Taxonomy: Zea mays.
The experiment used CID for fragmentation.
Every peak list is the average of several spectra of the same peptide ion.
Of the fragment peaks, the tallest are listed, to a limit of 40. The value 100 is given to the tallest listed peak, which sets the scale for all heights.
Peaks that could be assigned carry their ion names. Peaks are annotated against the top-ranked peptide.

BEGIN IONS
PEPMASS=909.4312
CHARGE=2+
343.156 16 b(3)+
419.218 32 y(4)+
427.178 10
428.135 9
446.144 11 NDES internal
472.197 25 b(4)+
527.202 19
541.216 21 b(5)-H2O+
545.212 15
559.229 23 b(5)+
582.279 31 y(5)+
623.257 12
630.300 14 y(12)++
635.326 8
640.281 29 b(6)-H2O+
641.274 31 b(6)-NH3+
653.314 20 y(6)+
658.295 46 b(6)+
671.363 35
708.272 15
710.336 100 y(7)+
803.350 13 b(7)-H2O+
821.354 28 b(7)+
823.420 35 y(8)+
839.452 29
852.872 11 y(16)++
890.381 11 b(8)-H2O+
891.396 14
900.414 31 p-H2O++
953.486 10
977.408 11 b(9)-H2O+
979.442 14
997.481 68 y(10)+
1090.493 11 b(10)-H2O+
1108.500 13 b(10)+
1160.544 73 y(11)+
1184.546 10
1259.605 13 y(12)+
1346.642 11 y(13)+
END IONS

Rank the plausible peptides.
INDESVYSSIGAYGQSK (99%)

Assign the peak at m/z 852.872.
It is y(16)++ at m/z 852.872: the last 16 residues (NDESVYSSIGAYGQSK), charge 2+.

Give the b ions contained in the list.
b3, b4, b5, b6, b7 and b10.